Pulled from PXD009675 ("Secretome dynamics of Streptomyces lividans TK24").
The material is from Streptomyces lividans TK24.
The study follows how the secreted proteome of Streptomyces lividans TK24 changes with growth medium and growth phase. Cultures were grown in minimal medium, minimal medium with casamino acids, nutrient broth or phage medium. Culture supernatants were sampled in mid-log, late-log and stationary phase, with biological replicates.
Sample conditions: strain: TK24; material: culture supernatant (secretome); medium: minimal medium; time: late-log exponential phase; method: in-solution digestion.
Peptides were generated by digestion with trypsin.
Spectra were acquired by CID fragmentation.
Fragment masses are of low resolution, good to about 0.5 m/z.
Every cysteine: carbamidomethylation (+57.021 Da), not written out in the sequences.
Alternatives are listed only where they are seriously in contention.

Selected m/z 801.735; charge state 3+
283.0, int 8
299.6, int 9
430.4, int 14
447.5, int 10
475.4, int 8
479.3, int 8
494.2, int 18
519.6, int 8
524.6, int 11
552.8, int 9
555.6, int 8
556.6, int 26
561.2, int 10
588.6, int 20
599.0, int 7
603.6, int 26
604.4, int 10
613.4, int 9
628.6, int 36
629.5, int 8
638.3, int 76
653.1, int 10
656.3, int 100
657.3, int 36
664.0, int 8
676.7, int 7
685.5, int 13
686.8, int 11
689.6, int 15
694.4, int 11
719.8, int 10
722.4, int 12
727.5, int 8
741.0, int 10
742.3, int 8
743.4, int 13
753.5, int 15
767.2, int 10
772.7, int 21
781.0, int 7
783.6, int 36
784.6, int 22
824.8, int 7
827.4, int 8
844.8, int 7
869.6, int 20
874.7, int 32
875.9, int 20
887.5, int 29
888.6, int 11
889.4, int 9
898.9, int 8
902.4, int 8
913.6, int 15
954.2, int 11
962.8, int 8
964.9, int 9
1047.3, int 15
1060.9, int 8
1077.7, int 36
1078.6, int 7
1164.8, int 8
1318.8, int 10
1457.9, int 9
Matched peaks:
ion	m/z
y4	430.4
y6	588.6
y7	689.6
y9	887.5
y14²⁺	664.0
y18²⁺	874.7
b5	656.3
b6	753.5
b9	1077.7
b10	1164.8
y9-H2O	869.6
y11-H2O²⁺	519.6
b5-H2O	638.3
b5 isotope	657.3
y9 isotope	888.6
b9 isotope	1078.6
Best hit: YYTDLPPLNSPSPAPTTGTPASR
Reliability: highly likely, 90%
Modifications: none; Matched intensity: 43%; Cleavages seen: 8 of 22; Observed mass: 2402.183 Da; Order not fixed by the main ion series: Y1-L5, P7-N9, P11-A14, P15-T16, G18-T19, P20-R23